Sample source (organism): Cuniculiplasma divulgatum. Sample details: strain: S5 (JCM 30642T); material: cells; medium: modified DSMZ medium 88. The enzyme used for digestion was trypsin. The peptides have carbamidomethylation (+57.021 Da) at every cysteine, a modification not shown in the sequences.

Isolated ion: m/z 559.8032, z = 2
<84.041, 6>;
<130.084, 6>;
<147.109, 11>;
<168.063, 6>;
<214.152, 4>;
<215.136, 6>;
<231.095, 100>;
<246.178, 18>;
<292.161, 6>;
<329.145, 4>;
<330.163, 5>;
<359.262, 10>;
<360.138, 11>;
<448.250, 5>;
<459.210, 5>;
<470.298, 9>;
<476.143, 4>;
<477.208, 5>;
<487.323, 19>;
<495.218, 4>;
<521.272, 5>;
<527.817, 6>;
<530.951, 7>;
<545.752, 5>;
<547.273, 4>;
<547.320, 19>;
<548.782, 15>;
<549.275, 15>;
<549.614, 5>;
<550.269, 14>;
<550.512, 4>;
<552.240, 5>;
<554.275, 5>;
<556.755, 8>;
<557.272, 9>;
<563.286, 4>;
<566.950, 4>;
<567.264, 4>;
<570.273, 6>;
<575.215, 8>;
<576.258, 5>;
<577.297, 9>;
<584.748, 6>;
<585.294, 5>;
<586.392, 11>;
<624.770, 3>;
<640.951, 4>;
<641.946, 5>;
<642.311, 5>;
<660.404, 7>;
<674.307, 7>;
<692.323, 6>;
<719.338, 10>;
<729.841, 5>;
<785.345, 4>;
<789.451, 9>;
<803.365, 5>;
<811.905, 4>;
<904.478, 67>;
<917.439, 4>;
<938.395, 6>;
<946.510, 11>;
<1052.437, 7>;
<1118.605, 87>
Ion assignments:
547.320: y5
660.404: y6 +I
789.451: y7 +E
904.478: y8 +D
215.136: b2 +TL
330.163: b3 +D
459.210: b4 +E
554.275: b5-18
1118.605: precursor
Best hit: TLDEIASITR
Conf.: 0.90
Modifications: none | Chemical formula: C47H83N13O18 | Theoretical neutral mass: 1117.5979 Da | Error: -5.4 ppm | Share of listed intensity explained: 31% | Bond coverage: 4 of 9 | Source protein: Transcription initiation factor IIB (tfb, A0A1N5UAZ4) | Residues: 184-193 | Protein's organism: Cuniculiplasma divulgatum